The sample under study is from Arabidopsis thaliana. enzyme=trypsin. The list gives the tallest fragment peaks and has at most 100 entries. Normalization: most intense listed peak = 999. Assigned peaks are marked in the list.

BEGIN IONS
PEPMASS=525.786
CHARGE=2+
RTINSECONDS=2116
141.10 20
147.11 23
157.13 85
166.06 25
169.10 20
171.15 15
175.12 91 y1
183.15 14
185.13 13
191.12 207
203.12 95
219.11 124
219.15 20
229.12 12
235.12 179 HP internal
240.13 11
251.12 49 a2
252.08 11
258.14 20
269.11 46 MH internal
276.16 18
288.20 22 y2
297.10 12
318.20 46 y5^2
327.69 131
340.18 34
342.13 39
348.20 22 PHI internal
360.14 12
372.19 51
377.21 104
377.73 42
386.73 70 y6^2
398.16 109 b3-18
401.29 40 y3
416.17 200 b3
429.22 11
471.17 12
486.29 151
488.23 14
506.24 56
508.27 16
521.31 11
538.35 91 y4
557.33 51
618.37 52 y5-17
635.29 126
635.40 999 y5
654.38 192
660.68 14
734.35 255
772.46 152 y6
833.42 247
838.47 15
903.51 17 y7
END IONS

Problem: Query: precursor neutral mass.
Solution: 1049.557 Da, which is the difference m/z − 1.00728 multiplied by 2.

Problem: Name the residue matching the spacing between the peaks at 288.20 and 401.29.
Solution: gap=113.09; residue=leucine or isoleucine (L/I); residue mass=113.08

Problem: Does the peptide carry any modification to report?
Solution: No, nothing to report.

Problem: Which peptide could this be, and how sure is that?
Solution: FMHPHIIR, 99%

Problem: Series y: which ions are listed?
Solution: y1, y2, y3, y4, y5, y6 and y7.

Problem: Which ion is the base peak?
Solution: For m/z 635.40, the assignment is y5: the last 5 residues (PHIIR), charge 1+.